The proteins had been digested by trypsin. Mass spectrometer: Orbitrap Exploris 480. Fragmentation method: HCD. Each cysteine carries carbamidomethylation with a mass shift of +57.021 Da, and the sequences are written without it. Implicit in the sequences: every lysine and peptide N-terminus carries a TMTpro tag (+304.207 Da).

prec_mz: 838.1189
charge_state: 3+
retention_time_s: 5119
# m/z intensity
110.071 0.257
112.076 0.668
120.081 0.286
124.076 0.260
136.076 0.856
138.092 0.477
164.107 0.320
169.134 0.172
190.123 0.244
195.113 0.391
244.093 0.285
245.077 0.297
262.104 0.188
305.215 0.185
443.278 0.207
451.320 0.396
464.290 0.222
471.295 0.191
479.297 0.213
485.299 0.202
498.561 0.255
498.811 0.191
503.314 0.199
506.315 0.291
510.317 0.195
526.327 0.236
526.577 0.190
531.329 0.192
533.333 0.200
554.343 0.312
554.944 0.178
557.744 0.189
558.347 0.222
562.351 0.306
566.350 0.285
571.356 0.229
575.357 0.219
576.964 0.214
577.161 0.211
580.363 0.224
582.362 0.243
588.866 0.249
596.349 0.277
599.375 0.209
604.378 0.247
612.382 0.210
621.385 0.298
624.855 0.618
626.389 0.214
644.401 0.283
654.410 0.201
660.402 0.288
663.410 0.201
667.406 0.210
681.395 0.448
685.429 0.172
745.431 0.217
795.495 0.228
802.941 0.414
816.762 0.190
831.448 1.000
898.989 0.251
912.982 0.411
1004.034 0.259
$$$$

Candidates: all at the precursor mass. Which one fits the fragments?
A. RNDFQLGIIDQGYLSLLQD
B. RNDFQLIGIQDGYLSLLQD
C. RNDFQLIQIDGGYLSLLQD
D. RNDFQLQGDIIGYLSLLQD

RNDFQLIGIQDGYLSLLQD, option B. b and y ions matched in the spectrum: 7 for A, 9 for B, 6 for C and 5 for D.

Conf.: 0.99
Ions assigned: 120.081 immonium F, 136.076 immonium Y, 244.093 y(2)-H2O, 245.077 y(2)-NH3, 262.104 y(2), 305.215 tag ion, 575.357 b(2), 596.349 b(7)²⁺, 624.855 b(8)²⁺, 681.395 b(9)²⁺, 745.431 b(10)²⁺, 802.941 b(11)²⁺, 831.448 b(12)²⁺, 912.982 b(13)²⁺, 1004.034 b(15)-H2O²⁺